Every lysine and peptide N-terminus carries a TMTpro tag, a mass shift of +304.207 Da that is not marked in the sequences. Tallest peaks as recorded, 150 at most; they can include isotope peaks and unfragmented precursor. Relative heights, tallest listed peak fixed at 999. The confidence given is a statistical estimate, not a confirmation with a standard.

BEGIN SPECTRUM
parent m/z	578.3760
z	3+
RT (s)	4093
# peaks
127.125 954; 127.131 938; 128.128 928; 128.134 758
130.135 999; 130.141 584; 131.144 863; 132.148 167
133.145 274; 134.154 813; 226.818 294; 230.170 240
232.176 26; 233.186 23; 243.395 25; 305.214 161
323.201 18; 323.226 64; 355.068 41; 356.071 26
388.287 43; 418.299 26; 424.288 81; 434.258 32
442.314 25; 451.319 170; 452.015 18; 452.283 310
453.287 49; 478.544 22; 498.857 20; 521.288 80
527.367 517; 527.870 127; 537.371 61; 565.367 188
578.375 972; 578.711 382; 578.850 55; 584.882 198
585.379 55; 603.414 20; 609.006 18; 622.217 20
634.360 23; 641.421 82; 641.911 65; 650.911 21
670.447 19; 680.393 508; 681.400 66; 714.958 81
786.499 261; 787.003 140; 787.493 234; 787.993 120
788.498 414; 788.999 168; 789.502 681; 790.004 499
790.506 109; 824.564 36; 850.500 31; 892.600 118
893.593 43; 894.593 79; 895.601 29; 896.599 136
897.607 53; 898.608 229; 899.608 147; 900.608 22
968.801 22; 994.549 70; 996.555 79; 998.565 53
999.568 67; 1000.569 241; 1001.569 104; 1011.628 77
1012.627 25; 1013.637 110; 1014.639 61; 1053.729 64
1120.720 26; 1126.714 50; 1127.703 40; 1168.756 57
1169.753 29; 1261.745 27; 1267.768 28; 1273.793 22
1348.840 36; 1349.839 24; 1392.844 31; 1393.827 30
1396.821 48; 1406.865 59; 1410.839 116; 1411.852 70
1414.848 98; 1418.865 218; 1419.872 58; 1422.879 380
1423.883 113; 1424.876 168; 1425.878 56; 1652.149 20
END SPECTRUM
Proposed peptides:
1. FIN(deam)GLKK [0.99]
PTMs: deamidation on N3
Monoisotopic mass: 1732.1069 Da
Intensity explained: 61%
Bonds covered: 6 of 6
Interpreted peaks: 130.135 is reporter, 578.375 is parent^3+, 127.125 is reporter, 127.131 is reporter, 128.128 is reporter, 131.144 is reporter, 134.154 is reporter, 128.134 is reporter, 130.141 is reporter, 527.367 is y4^2+, 680.393 is b3, 578.711 is parent^3+ isotope, 452.283 is b1, 133.145 is reporter, 584.882 is y5^2+, 565.367 is b2, 451.319 is y1, 132.148 is reporter, 305.214 is intact tag, 527.870 is y4^2+ isotope, 641.421 is y6^2+, 424.288 is a1, 681.400 is b3 isotope, 1053.729 is y4, 537.371 is a2, 1168.756 is y5, 585.379 is y5^2+ isotope, 453.287 is b1 isotope, 850.500 is b5, 1169.753 is y5 isotope, 442.314 is y2^2+, 498.857 is y3^2+, 603.414 is int(GLK)

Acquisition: The protein sample was treated with trypsin for digestion. Spectra from Orbitrap Fusion Lumos.